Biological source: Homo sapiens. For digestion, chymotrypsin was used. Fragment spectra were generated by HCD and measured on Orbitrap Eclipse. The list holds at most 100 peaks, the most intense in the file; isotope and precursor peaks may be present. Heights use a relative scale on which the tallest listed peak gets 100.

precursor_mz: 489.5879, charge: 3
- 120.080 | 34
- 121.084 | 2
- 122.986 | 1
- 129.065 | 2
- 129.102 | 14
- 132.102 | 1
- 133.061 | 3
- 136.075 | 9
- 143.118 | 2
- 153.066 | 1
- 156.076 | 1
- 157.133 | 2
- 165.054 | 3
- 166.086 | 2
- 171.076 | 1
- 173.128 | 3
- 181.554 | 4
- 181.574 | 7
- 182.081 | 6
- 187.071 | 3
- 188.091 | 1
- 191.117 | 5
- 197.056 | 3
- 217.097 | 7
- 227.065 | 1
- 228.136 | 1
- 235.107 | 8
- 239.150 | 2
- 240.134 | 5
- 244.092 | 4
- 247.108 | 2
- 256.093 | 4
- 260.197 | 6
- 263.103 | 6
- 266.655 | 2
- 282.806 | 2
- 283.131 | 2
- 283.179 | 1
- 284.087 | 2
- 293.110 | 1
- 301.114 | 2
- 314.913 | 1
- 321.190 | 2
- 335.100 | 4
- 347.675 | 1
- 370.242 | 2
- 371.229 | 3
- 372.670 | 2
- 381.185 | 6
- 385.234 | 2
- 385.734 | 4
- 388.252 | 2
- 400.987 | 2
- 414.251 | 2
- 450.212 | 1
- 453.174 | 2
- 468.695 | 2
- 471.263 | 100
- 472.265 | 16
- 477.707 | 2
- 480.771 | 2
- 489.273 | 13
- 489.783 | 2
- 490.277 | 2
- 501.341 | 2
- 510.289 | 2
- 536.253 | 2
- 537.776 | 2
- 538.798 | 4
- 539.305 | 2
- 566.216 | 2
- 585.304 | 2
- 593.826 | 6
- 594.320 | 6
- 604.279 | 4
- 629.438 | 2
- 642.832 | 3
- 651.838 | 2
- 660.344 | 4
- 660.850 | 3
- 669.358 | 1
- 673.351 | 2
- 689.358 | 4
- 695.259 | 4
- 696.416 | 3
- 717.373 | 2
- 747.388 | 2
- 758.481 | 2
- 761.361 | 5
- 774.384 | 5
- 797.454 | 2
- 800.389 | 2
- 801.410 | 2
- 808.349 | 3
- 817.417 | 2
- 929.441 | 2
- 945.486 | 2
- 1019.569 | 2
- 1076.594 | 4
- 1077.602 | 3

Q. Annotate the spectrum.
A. 120.08: Imm-F | 121.08: Imm-F iso1 | 132.10: y1 | 235.11: a2 | 260.20: y2 | 263.10: b2 | 301.11: internal DQG | 370.24: y3-H2O | 371.23: y3-NH3 | 388.25: y3 | 414.25: y7-H2O(2+) | 501.34: y4 | 510.29: y9(2+) | 538.80: y10(2+) | 593.83: y11-H2O(2+) | 594.32: y11-NH3(2+) | 604.28: b11(2+) | 629.44: y5 | 651.84: y12-NH3(2+) | 660.34: y12(2+) | 660.85: y12(2+) iso1 | 758.48: y6 | 1019.57: y9 | 1076.59: y10 | 1077.60: y10 iso1

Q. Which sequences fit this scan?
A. FDQGSSSEKIQKL [99%]

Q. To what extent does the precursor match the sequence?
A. Against the calculated m/z of 489.5877, the error is +0.4 ppm.

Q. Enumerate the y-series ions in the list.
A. y1, y2, y3, y4, y5, y6, y9, y10 and y12.

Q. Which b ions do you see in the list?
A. b2 and b11.

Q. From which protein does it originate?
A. Chymotrypsinogen A (P00766, Bos taurus), residues 71 to 83.